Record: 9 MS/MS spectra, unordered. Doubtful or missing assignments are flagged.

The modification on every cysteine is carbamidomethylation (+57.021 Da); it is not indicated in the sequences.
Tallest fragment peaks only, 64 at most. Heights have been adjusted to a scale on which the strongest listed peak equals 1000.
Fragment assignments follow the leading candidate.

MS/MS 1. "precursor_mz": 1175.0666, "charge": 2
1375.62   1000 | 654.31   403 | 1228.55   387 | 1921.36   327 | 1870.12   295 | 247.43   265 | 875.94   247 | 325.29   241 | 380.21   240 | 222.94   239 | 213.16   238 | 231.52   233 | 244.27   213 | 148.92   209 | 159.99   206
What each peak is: 654.31 is y(6), 1228.55 is y(12), 1375.62 is y(13), 213.16 is b(2)
Plausible peptides:
#1 VIMTSSNAGIFGNFGQAN(+0.98)YSAAK (0.45)
#2 VIMTSSNAGIFGN(+0.98)FGQANYSAAK (0.10)
The fragments leave the site open.
Neutral mass: 2348.119 Da

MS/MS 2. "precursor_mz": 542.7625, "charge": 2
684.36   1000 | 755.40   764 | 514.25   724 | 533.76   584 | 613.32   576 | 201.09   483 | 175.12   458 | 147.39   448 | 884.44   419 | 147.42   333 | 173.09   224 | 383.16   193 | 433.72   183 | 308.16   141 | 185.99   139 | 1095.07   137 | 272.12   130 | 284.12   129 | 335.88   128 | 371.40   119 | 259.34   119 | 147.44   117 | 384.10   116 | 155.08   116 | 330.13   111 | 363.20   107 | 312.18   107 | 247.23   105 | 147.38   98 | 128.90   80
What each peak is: 175.12 is y(1), 312.18 is y(2), 514.25 is y(3), 613.32 is y(4), 684.36 is y(5), 755.40 is y(6), 884.44 is y(7), 201.09 is b(2), 330.13 is b(3), 433.72 is y(7)-H2O++, 383.16 is b(4)-H2O, 173.09 is a(2), 533.76 is prec-H2O++, 272.12 is internal AEA
Plausible peptides:
#1 EAEAAVW(+15.99)HR (0.75)
Neutral mass: 1083.510 Da

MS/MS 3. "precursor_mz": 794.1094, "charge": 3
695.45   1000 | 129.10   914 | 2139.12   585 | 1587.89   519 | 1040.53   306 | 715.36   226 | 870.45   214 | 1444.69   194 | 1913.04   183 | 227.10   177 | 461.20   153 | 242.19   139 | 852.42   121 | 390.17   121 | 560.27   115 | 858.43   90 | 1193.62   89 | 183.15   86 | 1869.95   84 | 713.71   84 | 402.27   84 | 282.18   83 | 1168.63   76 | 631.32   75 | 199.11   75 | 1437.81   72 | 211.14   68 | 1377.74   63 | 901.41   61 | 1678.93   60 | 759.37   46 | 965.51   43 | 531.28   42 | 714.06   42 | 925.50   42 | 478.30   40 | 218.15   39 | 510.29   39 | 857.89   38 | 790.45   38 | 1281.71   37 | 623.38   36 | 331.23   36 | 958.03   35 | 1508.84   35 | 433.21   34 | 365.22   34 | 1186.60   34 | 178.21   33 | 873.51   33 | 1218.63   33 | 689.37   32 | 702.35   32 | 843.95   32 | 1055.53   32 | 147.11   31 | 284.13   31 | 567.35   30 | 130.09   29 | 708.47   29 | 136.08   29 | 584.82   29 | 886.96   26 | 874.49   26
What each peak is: 147.11 is y(1), 218.15 is y(2), 331.23 is y(3), 402.27 is y(4), 695.45 is y(7), 925.50 is y(9), 1040.53 is y(10), 1168.63 is y(11), 584.82 is y(11)++, 1281.71 is y(12), 1437.81 is y(14), 1508.84 is y(15), 1678.93 is y(17), 1913.04 is y(19), 2139.12 is y(21), 242.19 is b(2), 129.10 is y(1)-H2O, 130.09 is y(1)-NH3, 365.22 is internal PPVA, 390.17 is internal PEY, 461.20 is internal PEYA, 478.30 is internal PPVAL, 560.27 is internal PEYAV, 136.08 is immonium Y
Plausible peptides:
#1 LKPEYAVAAGVLKN(+0.98)DDPPVALAK (0.99)
Formula: C109H178N26O33; Calculated mass: 2379.3050 Da; Precursor mass error: +0.6 ppm; Share of listed intensity explained: 57%; Bond coverage: 14 of 22; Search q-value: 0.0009; Neutral mass: 2379.306 Da; Order not shown by the fragments: L1-K2, P3-E4, Y5-A6, V7-A8, G10-V11, P17-V19

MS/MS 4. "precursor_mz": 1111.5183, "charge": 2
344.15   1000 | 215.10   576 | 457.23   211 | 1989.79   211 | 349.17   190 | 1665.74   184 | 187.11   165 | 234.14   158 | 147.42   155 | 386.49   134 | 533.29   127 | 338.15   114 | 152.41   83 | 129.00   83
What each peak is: 234.14 is y(2), 349.17 is y(3), 533.29 is y(5), 215.10 is b(2), 344.15 is b(3), 457.23 is b(4), 187.11 is a(2)
Plausible peptides:
#1 DVEIVDFSCGNNHTVAIDSK via the M+2 peak (0.90)
Formula: C93H146N26O35S; Calculated mass: 2219.0165 Da; Share of listed intensity explained: 72%; Bond coverage: 6 of 19; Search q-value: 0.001; Protein match: Protein RCC2 homolog (LOC113506638, A0A7E5WWN6); Protein positions: 300-319; Neutral mass: 2221.022 Da (M+2 peak); Order not shown by the fragments: D1-V2, V5-V15, A16-I17, S19-K20

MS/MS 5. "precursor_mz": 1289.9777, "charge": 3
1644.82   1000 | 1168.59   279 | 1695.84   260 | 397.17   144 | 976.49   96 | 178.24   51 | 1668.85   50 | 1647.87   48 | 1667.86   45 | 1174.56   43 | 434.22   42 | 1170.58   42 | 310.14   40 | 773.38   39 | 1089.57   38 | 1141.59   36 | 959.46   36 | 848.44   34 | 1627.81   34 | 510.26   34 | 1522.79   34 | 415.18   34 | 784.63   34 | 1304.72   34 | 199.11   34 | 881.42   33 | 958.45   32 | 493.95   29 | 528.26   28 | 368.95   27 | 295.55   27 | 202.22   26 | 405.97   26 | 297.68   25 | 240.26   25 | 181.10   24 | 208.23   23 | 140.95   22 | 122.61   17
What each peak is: 434.22 is y(3), 848.44 is y(7), 976.49 is y(8), 1089.57 is y(9), 1644.82 is y(14), 958.45 is b(8), 1168.59 is b(10), 1695.84 is b(15), 959.46 is y(8)-NH3, 1627.81 is y(14)-NH3, 181.10 is internal PT-H2O, 199.11 is internal PT, 415.18 is internal PTES, 528.26 is internal PTESL
Plausible peptides:
#1 EEELVRDSPLPTESLPTESIPEDTLLQAETIQMR via the M+1 peak (0.60)
Neutral mass: 3866.911 Da (M+1 peak)

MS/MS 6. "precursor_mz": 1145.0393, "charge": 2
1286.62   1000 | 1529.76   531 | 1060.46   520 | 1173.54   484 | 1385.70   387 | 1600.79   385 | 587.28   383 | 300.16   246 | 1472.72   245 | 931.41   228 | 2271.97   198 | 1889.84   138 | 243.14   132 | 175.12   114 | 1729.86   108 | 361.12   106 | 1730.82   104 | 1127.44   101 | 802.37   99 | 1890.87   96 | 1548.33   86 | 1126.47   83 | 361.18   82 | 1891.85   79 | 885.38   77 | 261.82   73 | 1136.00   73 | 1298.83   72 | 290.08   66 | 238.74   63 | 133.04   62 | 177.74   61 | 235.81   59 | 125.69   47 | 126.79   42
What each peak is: 175.12 is y(1), 361.18 is y(3), 587.28 is y(5), 802.37 is y(7), 931.41 is y(8), 1060.46 is y(9), 1173.54 is y(10), 1286.62 is y(11), 1385.70 is y(12), 1472.72 is y(13), 1529.76 is y(14), 1600.79 is y(15), 1729.86 is y(16), 1889.84 is y(17), 243.14 is b(2), 300.16 is b(3), 885.38 is b(9)-H2O, 1136.00 is prec-NH3++, 290.08 is internal CE, 361.12 is internal CEA, 133.04 is immonium C(cam)
Plausible peptides:
#1 IEGVCEAGSVLLEENTPEADR via the M+1 peak (0.99)
Formula: C94H154N26O38S; Calculated mass: 2287.0638 Da; Share of listed intensity explained: 82%; Bond coverage: 16 of 20; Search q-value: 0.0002; Protein match: Spectrin beta chain, non-erythrocytic 1 isoform X1 (LOC113507246, A0A7E5WZP3); Protein positions: 3280-3300; Neutral mass: 2288.064 Da (M+1 peak); Order not shown by the fragments: I1-E2, N15-T16, P17-E18, A19-D20

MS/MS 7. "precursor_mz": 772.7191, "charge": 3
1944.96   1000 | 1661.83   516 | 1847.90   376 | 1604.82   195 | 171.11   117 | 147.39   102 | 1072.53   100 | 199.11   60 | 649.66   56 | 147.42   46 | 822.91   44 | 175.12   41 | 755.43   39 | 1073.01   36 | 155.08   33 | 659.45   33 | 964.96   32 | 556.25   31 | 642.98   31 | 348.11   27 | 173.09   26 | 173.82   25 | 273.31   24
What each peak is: 175.12 is y(1), 1604.82 is y(14), 1661.83 is y(15), 1847.90 is y(17), 1944.96 is y(18), 173.09 is b(2), 822.91 is y(15)-NH3++, 155.08 is b(2)-H2O, 171.11 is internal TP-CO, 199.11 is internal TP
Plausible peptides:
#1 ATPTPGEGPPSNQPAEEPNRLR via the M+1 peak (0.85)
Formula: C97H155N31O35; Calculated mass: 2314.1302 Da; Share of listed intensity explained: 81%; Bond coverage: 6 of 21; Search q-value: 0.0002; Neutral mass: 2315.135 Da (M+1 peak); Order not shown by the fragments: A1-T2, P3-T4, G6-E7, P9-L21

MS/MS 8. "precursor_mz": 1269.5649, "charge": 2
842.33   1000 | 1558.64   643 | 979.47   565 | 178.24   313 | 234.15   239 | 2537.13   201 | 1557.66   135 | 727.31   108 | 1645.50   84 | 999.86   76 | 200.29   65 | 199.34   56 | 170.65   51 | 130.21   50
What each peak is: 234.15 is y(2), 979.47 is y(9), 727.31 is b(5), 842.33 is b(6), 1557.66 is b(12)
Plausible peptides:
#1 DYRYEDPFNIEDPFADVTDSK via the M+2 peak (0.60)
Neutral mass: 2537.115 Da (M+2 peak)

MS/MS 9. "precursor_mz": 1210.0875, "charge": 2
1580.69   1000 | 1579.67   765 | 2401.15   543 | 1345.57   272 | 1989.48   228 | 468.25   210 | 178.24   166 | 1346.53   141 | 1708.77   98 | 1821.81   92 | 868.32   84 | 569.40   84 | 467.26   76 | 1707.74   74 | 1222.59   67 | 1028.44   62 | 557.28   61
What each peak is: 557.28 is y(5), 1345.57 is y(13), 1579.67 is y(15), 1707.74 is y(16), 467.26 is b(5)-H2O, 468.25 is b(5)-NH3
Plausible peptides:
#1 QSGIVLLQPHGMEGMGPEHSSAR via the M+1 peak (0.60)
Neutral mass: 2418.160 Da (M+1 peak)

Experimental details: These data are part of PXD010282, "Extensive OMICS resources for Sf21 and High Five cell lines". Organisms in this study: Spodoptera frugiperda and Trichoplusia ni. Proteins were digested with trypsin. The software merged each recognised isotope cluster into one peak at charge 1.